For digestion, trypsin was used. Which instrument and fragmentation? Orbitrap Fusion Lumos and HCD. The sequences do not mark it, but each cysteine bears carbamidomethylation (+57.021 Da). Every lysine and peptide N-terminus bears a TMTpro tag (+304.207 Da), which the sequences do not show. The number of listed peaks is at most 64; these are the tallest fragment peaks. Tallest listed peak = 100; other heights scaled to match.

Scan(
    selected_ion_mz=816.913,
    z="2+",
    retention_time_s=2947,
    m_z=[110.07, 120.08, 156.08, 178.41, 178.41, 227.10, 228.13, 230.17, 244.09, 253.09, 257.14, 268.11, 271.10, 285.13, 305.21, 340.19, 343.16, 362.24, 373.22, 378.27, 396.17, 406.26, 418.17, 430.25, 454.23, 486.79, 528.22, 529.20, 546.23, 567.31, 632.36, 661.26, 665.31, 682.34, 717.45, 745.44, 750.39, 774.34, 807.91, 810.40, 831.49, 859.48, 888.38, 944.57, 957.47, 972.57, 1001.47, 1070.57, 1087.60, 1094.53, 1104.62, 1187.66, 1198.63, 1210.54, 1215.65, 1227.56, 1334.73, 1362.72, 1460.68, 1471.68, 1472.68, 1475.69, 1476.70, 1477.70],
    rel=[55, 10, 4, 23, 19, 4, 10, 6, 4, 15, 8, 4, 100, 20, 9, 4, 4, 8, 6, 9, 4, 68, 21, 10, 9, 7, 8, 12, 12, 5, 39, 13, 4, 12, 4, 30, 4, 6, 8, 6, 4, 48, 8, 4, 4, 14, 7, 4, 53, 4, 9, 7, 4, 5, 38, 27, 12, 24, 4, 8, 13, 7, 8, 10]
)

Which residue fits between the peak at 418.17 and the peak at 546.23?
The gap amounts to 128.06; the matching residue is glutamine (Q) at residue mass 128.06.

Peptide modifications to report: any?
None to report.

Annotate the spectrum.
271.10: y2, 406.26: b1, 110.07: immonium H, 1087.60: b7, 859.48: b5, 632.36: b3, 1215.65: b8, 745.44: b4, 1227.56: y10, 1362.72: b9, 418.17: y3, 285.13: int. FH, 253.09: y2-H2O, 972.57: b6, 661.26: y5, 546.23: y4, 529.20: y4-NH3, 682.34: int. PELNLD, 1334.73: a9, 228.13: int. LN, 120.08: immonium F, 305.21: tag ion, 454.23: int. PELN, 378.27: a1, 807.91: precursor-H2O 2+, 888.38: y7, 528.22: y4-H2O, 257.14: int. FH-CO, 1001.47: y8, 1187.66: a8, 774.34: y6, 567.31: int. PELNL, 1210.54: y10-NH3, 340.19: int. PEL, 831.49: a5, 717.45: a4, 1070.57: b7-NH3, 343.16: int. NLD, 944.57: a6, 227.10: int. PE, 244.09: int. DQ, 750.39: b10 2+, 1198.63: b8-NH3

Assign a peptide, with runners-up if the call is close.
TPELNLDQFHD [0.99]

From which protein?
Calnexin (CANX, P27824), residues 171 to 181.

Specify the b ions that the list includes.
b1, b3, b4, b5, b6, b7, b8, b9 and b10.